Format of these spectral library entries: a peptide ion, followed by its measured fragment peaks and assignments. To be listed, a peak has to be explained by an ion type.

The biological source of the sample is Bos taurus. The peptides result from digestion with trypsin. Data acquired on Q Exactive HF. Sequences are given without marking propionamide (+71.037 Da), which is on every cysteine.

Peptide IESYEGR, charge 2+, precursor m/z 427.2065
84.0450   8 Imm-E-H2O
86.0969   100 Imm-L/I
102.0553   7 Imm-E
136.0756   13 Imm-Y
158.0924   3 y1-NH3
175.1194   11 y1
215.1394   24 a2
232.1398   4 y2
243.1340   10 b2
361.1871   3 y3
611.2784   28 y5
740.3176   5 y6
Conf.: 0.95

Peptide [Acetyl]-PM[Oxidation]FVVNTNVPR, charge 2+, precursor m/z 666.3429
112.0765   11 a1
120.0810   17 Imm-F
140.0699   14 b1
223.1066   23 b2-CH4SO
272.1709   33 y2
287.1064   100 b2
406.1779   19 a3
434.1736   48 b3
533.2372   19 b4
700.3699   28 y6
799.4400   78 y7
898.5065   14 y8
1045.5784   23 y9
Conf.: 0.99

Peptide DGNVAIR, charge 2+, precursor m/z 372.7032
72.0812   69 Imm-V
86.0967   100 Imm-L/I
87.0556   44 Imm-N
88.0396   44 a1
145.0606   21 a2
173.0554   26 b2
175.1188   41 y1
269.0884   12 b3-H2O
271.1758   3 y2-NH3
287.0981   26 b3
288.2024   52 y2
342.2145   5 y3-NH3
359.2394   77 y3
440.1749   3 b5-NH3
458.3079   38 y4
555.3246   9 y5-NH3
572.3495   14 y5
612.3445   5 y6-NH3
Conf.: 0.98

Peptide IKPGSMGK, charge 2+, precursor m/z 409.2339
70.0657   2 Imm-P
84.0812   5 Imm-K-NH3
86.0968   10 Imm-L/I
129.1022   100 y1-H2O
147.1132   2 y1
155.0814   1 int PG
204.1351   2 y2
225.1597   1 b2-NH3
242.1128   3 int PGS
242.1863   7 b2
288.6441   7 y6^2
335.1747   2 y3
344.1779   1 y7-NH3^2
352.6923   3 y7^2
373.1534   2 int PGSM
422.2076   2 y4
430.1758   1 int PGSMG
479.2273   2 y5
558.2686   4 y6-H2O
576.2802   42 y6
Conf.: 0.99